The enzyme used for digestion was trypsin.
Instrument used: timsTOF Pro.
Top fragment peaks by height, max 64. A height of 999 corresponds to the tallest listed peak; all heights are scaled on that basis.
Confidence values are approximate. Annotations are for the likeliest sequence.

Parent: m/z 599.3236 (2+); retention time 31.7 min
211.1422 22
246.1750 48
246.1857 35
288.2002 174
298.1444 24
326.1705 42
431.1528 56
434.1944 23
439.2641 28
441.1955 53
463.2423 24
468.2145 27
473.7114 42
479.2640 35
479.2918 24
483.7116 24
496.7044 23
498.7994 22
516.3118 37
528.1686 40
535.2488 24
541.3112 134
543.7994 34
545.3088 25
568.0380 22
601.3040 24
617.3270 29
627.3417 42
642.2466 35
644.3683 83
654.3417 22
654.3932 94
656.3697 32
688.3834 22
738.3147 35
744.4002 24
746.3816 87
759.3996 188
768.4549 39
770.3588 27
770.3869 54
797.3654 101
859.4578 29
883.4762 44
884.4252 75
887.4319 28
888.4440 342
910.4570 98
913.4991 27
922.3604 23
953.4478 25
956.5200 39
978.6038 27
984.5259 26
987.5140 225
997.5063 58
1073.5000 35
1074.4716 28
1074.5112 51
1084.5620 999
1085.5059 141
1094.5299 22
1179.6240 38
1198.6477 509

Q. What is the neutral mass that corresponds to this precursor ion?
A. Take the m/z, subtract 1.00728, multiply what remains by 2, and you get 1196.633 Da.

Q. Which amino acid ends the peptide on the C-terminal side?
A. Arginine, written R.

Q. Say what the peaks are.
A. 288.2002 -> y2+, 516.3118 -> y4+, 644.3683 -> y5+, 759.3996 -> y6+, 888.4440 -> y7+, 987.5140 -> y8+, 1084.5620 -> y9+, 211.1422 -> b2+, 910.4570 -> b8+, 627.3417 -> y5-NH3+, 326.1705 -> internal-PVE, 441.1955 -> internal-PVED

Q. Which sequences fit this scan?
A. IPVEDQLDIR - firm

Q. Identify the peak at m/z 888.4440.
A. m/z 888.4440 represents y7+, namely the last 7 residues (EDQLDIR), charge 1+.

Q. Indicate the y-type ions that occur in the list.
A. y2, y4, y5, y6, y7, y8 and y9.

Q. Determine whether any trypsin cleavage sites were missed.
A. No site was missed.

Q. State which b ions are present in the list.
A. b2 and b8.